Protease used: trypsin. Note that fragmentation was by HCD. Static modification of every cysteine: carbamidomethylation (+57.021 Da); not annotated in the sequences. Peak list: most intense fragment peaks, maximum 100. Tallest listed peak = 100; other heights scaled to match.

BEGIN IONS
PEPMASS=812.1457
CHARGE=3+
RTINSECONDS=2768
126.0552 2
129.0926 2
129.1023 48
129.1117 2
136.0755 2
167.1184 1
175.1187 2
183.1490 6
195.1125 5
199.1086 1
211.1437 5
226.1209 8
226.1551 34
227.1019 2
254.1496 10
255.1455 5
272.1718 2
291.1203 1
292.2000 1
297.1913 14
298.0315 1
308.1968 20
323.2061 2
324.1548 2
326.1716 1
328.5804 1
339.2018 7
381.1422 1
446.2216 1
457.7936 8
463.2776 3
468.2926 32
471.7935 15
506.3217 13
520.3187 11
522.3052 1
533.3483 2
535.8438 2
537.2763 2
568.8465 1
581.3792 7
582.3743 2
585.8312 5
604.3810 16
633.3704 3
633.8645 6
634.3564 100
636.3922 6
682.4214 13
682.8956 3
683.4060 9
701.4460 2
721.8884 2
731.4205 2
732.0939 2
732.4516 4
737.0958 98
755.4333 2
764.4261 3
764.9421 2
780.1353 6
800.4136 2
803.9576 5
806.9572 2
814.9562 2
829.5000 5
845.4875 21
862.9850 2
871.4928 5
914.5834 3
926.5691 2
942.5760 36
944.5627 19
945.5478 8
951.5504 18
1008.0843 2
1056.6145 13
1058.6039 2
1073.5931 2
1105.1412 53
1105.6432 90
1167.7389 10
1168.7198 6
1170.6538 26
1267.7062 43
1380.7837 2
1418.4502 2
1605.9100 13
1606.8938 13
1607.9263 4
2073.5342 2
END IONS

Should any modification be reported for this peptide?
No.

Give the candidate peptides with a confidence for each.
PKPPIPAKPQLPPEVYTIPVPR, 99%

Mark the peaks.
634.3564 = y11++; 737.0958 = y20+++; 1105.6432 = y20++ 13C; 1105.1412 = y20++; 1267.7062 = y11; 226.1551 = b2; 468.2926 = y4; 1170.6538 = y10; 845.4875 = y7; 308.1968 = internal PPI; 944.5627 = y8; 951.5504 = y17++; 604.3810 = internal PPIPAK; 297.1913 = internal PAK; 682.4214 = y6; 1056.6145 = y19++; 1605.9100 = y14; 1167.7389 = b11; 226.1209 = internal PQ; 339.2018 = internal PQL; 581.3792 = y5; 183.1490 = internal PI-CO; 255.1455 = y2-NH3; 195.1125 = internal PP; 585.8312 = y10++; 211.1437 = internal PI; 324.1548 = internal PPE; 533.3483 = b5; 1380.7837 = y12; 136.0755 = immonium Y; 1073.5931 = y9; 227.1019 = internal PE; 1008.0843 = y18++; 175.1187 = y1; 701.4460 = b7; 272.1718 = y2; 926.5691 = b9; 323.2061 = b3; 199.1086 = internal PE-CO; 522.3052 = internal PAKPQ; 326.1716 = internal PEV; 167.1184 = internal PP-CO